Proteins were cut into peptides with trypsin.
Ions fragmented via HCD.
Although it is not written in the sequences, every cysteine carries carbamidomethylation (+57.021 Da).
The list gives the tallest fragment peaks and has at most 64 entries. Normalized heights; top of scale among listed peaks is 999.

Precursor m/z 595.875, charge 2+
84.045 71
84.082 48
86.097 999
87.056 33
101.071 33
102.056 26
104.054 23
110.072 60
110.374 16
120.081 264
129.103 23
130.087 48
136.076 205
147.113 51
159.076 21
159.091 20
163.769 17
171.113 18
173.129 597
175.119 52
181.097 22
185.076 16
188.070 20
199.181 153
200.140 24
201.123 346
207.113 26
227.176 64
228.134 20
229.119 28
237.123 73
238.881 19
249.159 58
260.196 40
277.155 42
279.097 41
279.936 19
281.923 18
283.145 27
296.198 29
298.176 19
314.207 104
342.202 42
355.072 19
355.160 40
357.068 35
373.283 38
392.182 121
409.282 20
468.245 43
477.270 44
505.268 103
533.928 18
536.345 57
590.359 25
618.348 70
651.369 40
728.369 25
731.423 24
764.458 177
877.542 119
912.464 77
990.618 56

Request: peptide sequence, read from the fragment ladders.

Precursor (2+) at m/z 595.875: neutral mass 1189.735 Da.

y ions, from the C-terminus, starting at water plus a proton (19.018):
y1 147.113: +128.095 = K
y2 260.196: +113.083 = L/I
y3 373.283: +113.087 = L/I
y4 536.345: +163.062 = Y
y5 651.369: +115.024 = D
y6 764.458: +113.089 = L/I
y7 877.542: +113.084 = L/I
y8 990.618: +113.076 = L/I
Subtracting the last y ion from MH+: 200.12 = perhaps L/I + S, or T + V (order unknown)

The b ions, taken from the N-terminus, build up from a proton (1.007):
b2 201.123: +200.116 = perhaps L/I + S, or T + V (order unknown)
b3 314.207: +113.084 = L/I

Partial sequence: [200.116]LLLDYLLK. Read L as L or I.

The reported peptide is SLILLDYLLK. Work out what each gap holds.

The gap of 200.116 is SL, calculated 200.116.
Peptide mass: 1189.732 Da (calculated).

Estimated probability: 99%
Assignments: 86.10 [L/I immonium]; 173.13 [a2]; 201.12 [b2]; 136.08 [Y immonium]; 764.46 [y6]; 199.18 [internal-LI-CO]; 392.18 [internal-LDY]; 877.54 [y7]; 314.21 [b3]; 505.27 [internal-LLDY]; 227.18 [internal-LI]; 249.16 [internal-YL-CO]; 536.35 [y4]; 990.62 [y8]; 147.11 [y1]; 130.09 [y1-NH3]; 84.08 [K-NH3 immonium]; 277.16 [internal-YL]; 342.20 [internal-LLD]; 279.10 [internal-DY]; 651.37 [y5]; 260.20 [y2]; 373.28 [y3]; 296.20 [b3-H2O]; 229.12 [internal-LD]; 129.10 [y1-H2O]; 409.28 [b4-H2O]